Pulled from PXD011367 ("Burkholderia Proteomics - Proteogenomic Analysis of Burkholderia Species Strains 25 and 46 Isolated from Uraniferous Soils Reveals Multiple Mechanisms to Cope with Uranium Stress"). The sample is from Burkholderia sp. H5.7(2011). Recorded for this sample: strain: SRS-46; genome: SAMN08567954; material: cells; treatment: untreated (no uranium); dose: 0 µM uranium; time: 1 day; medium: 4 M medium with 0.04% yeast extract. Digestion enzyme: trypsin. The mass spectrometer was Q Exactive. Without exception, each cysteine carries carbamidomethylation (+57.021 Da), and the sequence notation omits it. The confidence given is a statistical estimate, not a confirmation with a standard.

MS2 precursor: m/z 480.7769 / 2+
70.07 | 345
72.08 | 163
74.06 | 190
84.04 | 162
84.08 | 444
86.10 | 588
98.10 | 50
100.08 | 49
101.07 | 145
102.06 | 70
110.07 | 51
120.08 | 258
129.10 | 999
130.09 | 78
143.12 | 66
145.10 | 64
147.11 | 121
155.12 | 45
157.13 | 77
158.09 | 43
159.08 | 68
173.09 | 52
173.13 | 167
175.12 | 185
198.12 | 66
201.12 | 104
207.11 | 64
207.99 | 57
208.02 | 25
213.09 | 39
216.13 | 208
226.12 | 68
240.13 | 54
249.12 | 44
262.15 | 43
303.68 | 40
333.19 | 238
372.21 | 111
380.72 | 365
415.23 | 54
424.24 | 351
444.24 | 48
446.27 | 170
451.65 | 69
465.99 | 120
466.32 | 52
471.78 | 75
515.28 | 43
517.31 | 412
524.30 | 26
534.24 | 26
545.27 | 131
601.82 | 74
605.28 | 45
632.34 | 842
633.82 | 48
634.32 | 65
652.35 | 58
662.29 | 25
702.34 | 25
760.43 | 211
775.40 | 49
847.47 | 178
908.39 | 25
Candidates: {"LSKDAIASR": "very strong, 99%"}
Molecular formula: C40H73N13O14 | Monoisotopic mass: 959.5400 Da | Error: -0.8 ppm | Intensity explained: 54% | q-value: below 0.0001 | Precursor neutral mass: 959.539 Da
Marked peaks: y1 175.12; y2 262.15; y3 333.19; y4 446.27; y5 517.31; y6 632.34; y7 760.43; y7^2 380.72; y8 847.47; y8^2 424.24; b2 201.12; b4 444.24; b5 515.28; y1-NH3 158.09; y7-NH3^2 372.21; y8-H2O^2 415.23; a2 173.13; p-H2O^2 471.78; int AS 159.08; int SK-H2O 198.12; int SK 216.13; immonium K-NH3 84.08; immonium L/I 86.10